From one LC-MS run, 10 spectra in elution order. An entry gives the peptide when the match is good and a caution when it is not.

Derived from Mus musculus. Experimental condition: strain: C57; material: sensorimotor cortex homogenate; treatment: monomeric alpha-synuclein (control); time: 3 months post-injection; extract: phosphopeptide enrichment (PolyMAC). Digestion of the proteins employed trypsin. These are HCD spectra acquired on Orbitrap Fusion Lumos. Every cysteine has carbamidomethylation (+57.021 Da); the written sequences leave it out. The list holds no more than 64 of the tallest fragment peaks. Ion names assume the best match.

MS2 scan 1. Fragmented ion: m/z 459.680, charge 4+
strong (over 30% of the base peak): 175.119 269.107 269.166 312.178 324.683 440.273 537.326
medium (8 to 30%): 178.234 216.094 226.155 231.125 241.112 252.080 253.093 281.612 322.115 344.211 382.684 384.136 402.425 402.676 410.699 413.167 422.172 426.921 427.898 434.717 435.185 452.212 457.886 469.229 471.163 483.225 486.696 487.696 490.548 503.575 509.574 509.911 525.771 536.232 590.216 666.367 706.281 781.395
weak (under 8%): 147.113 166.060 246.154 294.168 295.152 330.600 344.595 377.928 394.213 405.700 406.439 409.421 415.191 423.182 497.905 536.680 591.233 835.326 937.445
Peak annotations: y1 at 175.119, int PK at 226.155, a2 at 241.112, int HD at 253.093, b2 at 269.107, y4++ at 269.166, y2-H2O at 294.168, y2-NH3 at 295.152, y2 at 312.178, y5-H2O++ at 324.683, b5++ at 344.595, b3 at 384.136, y13++++ at 426.921, y7++ at 434.717, parent-H3PO4++++ at 435.185, y3 at 440.273, y8-H3PO4++ at 469.229, y9-H3PO4++ at 525.771, b9-H3PO4++ at 536.680, y4 at 537.326, b5-H3PO4 at 590.216, y5 at 666.367, y6 at 781.395, y8-H3PO4 at 937.445
Candidate: MHDS(+79.97)HLS(+79.97)SDEPKHR [0.85]; MHDS(+79.97)HLSS(+79.97)DEPKHR [0.10]
The site of the modification is ambiguous.
Mods: phosphorylation on S4 and phosphorylation on S7
Formula: C68H108N24O30P2S

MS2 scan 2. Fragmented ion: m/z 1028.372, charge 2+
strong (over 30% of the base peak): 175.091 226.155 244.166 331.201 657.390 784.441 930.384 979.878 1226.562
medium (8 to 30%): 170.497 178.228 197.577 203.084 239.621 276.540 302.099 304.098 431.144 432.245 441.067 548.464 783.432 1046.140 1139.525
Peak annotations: y2-H2O at 226.155, y2 at 244.166
Candidate: ES(+79.97)PTEEKENM(+15.99)EMNS(+79.97)PK [0.40]; ESPT(+79.97)EEKENM(+15.99)EMNS(+79.97)PK [0.10]; ES(+79.97)PT(+79.97)EEKENM(+15.99)EMNSPK [0.05]; ES(+79.97)PT(+79.97)EEKENMEM(+15.99)NSPK [0.05]
The site of the modification is ambiguous.

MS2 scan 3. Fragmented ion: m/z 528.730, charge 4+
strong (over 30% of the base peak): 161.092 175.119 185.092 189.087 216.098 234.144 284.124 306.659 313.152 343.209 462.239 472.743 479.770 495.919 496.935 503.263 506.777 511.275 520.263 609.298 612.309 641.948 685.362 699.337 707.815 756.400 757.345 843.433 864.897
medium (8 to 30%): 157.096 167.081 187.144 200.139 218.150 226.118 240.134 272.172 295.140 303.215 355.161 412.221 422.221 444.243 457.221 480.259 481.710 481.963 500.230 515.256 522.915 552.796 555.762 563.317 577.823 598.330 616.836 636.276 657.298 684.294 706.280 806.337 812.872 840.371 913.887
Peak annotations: a2 at 161.092, b2 at 189.087, y2 at 234.144, int PSQ-H2O at 295.140, int PSQ at 313.152, b4-H2O at 355.161, int PSQV at 412.221, y4 at 462.239, y17++++ at 481.710, y17++++ isotope at 481.963, y17+++ at 641.948, y12-H3PO4++ at 657.298, y12++ at 706.280, y13-H3PO4++ at 707.815, y14-H3PO4++ at 757.345, y14++ at 806.337, y8-H3PO4 at 840.371, y16-H3PO4++ at 864.897, y16++ at 913.887
Candidate: STPSQVTSEEKDGHS(+79.97)PMSK [0.85]
Mods: phosphorylation on S15
Formula: C82H135N24O37PS

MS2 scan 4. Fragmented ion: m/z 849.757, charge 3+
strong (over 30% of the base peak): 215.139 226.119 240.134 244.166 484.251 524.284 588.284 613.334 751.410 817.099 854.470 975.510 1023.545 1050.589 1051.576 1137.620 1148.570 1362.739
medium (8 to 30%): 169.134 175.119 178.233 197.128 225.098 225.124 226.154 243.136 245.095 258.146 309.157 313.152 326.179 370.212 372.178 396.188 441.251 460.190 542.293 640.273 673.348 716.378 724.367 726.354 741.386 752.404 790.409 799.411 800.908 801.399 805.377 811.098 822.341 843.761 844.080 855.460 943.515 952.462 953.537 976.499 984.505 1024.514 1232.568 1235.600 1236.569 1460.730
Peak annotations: int PV-CO at 169.134, int PV at 197.128, a2 at 215.139, b2-H2O at 225.124, int PQ at 226.119, y2-H2O at 226.154, int EK-H2O at 240.134, b2 at 243.136, y2 at 244.166, int PM(+15.99) at 245.095, int EK at 258.146, int PQS at 313.152, y4-H3PO4 at 370.212, b3 at 372.178, y5-H3PO4 at 441.251, int PM(+15.99)QS at 460.190, y6-H3PO4 at 542.293, int PM(+15.99)QSK at 588.284, y7-H3PO4 at 613.334, y6 at 640.273, b6-H2O at 726.354, y8-H3PO4 at 741.386, parent-H3PO4+++ at 817.099, y8-NH3 at 822.341, parent-H2O+++ at 843.761, parent-NH3+++ at 844.080, y9-H3PO4 at 854.470, y9 at 952.462, y10-H3PO4 at 953.537, y19-H3PO4++ at 975.510, b9-CH4SO at 1023.545, y19++ at 1024.514, y11-H3PO4 at 1050.589, y12-H3PO4 at 1137.620, y11 at 1148.570, y12 at 1235.600, y14-H3PO4 at 1362.739, y14 at 1460.730
Candidate: ELEKPM(+15.99)QSKPQSPVIQATAGS(+79.97)PK [0.99]
Mods: oxidation on M6 and phosphorylation on S21
Formula: C106H180N29O39PS

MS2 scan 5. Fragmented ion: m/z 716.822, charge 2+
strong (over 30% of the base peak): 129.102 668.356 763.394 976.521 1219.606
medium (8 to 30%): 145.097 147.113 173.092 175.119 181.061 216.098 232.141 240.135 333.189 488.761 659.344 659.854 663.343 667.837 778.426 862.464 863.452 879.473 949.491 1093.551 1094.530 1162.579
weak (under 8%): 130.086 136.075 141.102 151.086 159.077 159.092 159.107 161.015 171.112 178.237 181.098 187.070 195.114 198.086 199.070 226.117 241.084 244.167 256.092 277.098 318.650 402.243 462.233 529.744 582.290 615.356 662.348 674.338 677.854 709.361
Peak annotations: a2 at 145.097, b2 at 173.092, y1 at 175.119, y3 at 333.189, y4 at 462.233, y6 at 662.348, parent-H3PO4++ at 667.837, y7 at 763.394, y8 at 862.464, y9 at 949.491, y11 at 1093.551, y12-H3PO4 at 1162.579
Candidate: TAS(+79.97)GSSVTSLEGTR [0.90]; TASGS(+79.97)SVTSLEGTR [0.10]
The site of the modification is ambiguous.
Mods: phosphorylation on S3
Formula: C53H94N17O27P

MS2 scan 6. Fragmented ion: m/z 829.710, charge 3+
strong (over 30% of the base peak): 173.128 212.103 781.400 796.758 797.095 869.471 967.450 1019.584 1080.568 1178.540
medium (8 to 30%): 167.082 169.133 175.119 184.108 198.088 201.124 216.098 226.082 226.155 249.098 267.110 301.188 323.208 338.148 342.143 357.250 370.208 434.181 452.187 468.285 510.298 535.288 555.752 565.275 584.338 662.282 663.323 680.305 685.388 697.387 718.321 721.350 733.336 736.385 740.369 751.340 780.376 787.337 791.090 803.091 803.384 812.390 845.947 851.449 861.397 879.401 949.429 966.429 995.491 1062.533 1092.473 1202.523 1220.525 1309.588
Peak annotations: int PN-CO at 184.108, int QS-H2O at 198.088, int PN at 212.103, int QS at 216.098, y4-NH3++ at 226.082, b2-H2O at 249.098, b2 at 267.110, y3 at 301.188, b3 at 338.148, y4-H3PO4 at 370.208, b4-H2O at 434.181, b4 at 452.187, b11++ at 555.752, b5 at 565.275, y6-H3PO4 at 584.338, b6-H2O at 662.282, b6 at 680.305, y7-H3PO4 at 685.388, b7-H2O at 733.336, b7 at 751.340, b8-H2O at 861.397, y9-H3PO4 at 869.471, b8 at 879.401, y9-H2O at 949.429, b9 at 966.429, y9 at 967.450, y11-H3PO4 at 1080.568, b11-H2O at 1092.473, y11 at 1178.540, b12-H2O at 1220.525, b13 at 1309.588
Candidate: EHANIDAQSGSQAPNPSTTIS(+79.97)PGK [0.95]
Mods: phosphorylation on S21
Formula: C99H160N31O42P

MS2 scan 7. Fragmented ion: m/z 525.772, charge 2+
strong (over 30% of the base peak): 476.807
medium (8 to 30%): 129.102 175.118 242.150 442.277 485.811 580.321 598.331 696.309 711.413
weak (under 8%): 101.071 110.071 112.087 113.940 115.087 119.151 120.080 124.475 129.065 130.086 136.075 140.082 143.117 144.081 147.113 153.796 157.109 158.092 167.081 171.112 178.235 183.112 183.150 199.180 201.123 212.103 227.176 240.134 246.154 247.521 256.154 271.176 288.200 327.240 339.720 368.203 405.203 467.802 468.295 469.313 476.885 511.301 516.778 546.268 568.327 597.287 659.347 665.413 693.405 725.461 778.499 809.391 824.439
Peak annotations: a2 at 101.071, immonium R-NH3 at 112.087, b2 at 129.065, y1-H2O at 157.109, y1-NH3 at 158.092, y1 at 175.118, b3 at 242.150, y2 at 246.154, y5-H3PO4++ at 256.154, y7++ at 405.203, y4 at 442.277, y5-H3PO4 at 511.301, y6-H3PO4 at 598.331, y6 at 696.309, y7-H3PO4 at 711.413, y7 at 809.391
Candidate: AGLLSS(+79.97)PVAR [0.98]
Mods: phosphorylation on S6
Formula: C42H76N13O16P

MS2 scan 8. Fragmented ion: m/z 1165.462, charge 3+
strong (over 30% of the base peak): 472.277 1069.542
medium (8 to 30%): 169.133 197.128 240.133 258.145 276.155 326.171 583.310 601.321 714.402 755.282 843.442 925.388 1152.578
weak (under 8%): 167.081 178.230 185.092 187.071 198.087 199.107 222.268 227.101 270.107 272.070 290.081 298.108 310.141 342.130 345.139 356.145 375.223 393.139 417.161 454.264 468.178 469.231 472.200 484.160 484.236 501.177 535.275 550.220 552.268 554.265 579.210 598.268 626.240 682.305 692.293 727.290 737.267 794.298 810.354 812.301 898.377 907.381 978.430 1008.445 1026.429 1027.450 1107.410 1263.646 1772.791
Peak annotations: int PV-CO at 169.133, int EG at 187.071, int PV at 197.128, b3-H2O at 198.087, int PE-CO at 199.107, int PE at 227.101, y2-H2O at 258.145, int EC-H2O at 272.070, y2 at 276.155, int EC at 290.081, int EPV at 326.171, int PDE at 342.130, b4 at 345.139, int PEE at 356.145, y3 at 375.223, int TEGE at 417.161, y4-H2O at 454.264, int PEEL at 469.231, y4 at 472.277, y9++ at 535.275, y5-H2O at 583.310, int PEELE at 598.268, y5 at 601.321, b7-H3PO4 at 626.240, y6 at 714.402, b8-H3PO4 at 755.282, b9-H3PO4 at 812.301, y7 at 843.442, b10-H3PO4 at 925.388, b11-H3PO4 at 1026.429, y9 at 1069.542, y10-H3PO4 at 1152.578
Candidate: GSAES(+79.97)PDEGITTTEGEGECEQT(+79.97)PEELEPVEK [0.80]

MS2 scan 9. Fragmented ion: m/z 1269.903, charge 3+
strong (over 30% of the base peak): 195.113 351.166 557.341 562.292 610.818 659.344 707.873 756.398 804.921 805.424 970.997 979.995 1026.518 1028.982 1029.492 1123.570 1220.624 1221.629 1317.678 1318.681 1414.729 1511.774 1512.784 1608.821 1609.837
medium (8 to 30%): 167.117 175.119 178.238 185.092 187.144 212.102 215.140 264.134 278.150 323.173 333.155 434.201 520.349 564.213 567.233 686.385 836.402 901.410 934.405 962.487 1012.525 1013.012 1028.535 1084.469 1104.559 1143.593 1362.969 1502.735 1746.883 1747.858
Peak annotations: int PP-CO at 167.117, y1 at 175.119, int PS at 185.092, a2 at 187.144, int PP at 195.113, int PN at 212.102, b2 at 215.140, y5 at 557.341, y10++ at 562.292, y11++ at 610.818, y12++ at 659.344, y6 at 686.385, y13++ at 707.873, y14++ at 756.398, y15++ at 804.921, y15++ isotope at 805.424, y19-H3PO4++ at 979.995, y9 at 1026.518, y19++ at 1028.982, y19++ isotope at 1029.492, y10 at 1123.570, y11 at 1220.624, y11 isotope at 1221.629, y12 at 1317.678, y12 isotope at 1318.681, y13 at 1414.729, y14 at 1511.774, y14 isotope at 1512.784, y15 at 1608.821, y15 isotope at 1609.837
Candidate: TLGSQS(+79.97)FNTSDSTMLTPPSS(+79.97)PPPPPPPNEEPATLR [0.15]; TLGS(+79.97)QSFNTSDSTMLTPPSS(+79.97)PPPPPPPNEEPATLR [0.10]; TLGSQSFNTS(+79.97)DSTMLTPPSS(+79.97)PPPPPPPNEEPATLR [0.10]; TLGSQSFNTSDSTMLT(+79.97)PPSS(+79.97)PPPPPPPNEEPATLR [0.05]
The site of the modification is ambiguous.

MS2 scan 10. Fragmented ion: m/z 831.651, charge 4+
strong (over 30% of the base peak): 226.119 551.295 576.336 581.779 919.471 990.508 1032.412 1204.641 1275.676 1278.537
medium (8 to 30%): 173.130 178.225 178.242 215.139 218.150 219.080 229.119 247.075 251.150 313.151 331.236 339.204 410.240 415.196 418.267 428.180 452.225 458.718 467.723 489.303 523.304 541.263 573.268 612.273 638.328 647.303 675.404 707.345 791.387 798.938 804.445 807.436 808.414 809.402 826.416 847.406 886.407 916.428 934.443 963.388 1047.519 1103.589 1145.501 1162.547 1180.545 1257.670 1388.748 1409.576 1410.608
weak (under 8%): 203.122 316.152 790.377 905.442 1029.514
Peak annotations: int TL at 215.139, y2 at 218.150, int DM-CO at 219.080, int PQ at 226.119, int ID at 229.119, int DM at 247.075, b2 at 251.150, int SPQ at 313.151, int SID at 316.152, y3 at 331.236, int PQL at 339.204, int PQLA at 410.240, y4 at 418.267, int DSPQ at 428.180, b4 at 452.225, y5 at 489.303, b5 at 551.295, y6 at 576.336, b6 at 638.328, y7 at 675.404, b7-H3PO4 at 707.345, y16-NH3++ at 798.938, y8 at 804.445, y16++ at 807.436, y9 at 919.471, b9 at 963.388, y10 at 990.508, b10-H2O at 1032.412, y11 at 1103.589, b11-H2O at 1145.501, b12-H3PO4 at 1180.545, y12 at 1204.641, y13-H2O at 1257.670, y13 at 1275.676, b12 at 1278.537, y14 at 1388.748, b13 at 1409.576
Candidate: HLSNVSS(+79.97)TGSIDMVDSPQLATLADEVSASLAK [0.55]; HLSNVSST(+79.97)GSIDMVDSPQLATLADEVSASLAK [0.25]; HLSNVSSTGS(+79.97)IDMVDSPQLATLADEVSASLAK [0.10]
The site of the modification is ambiguous.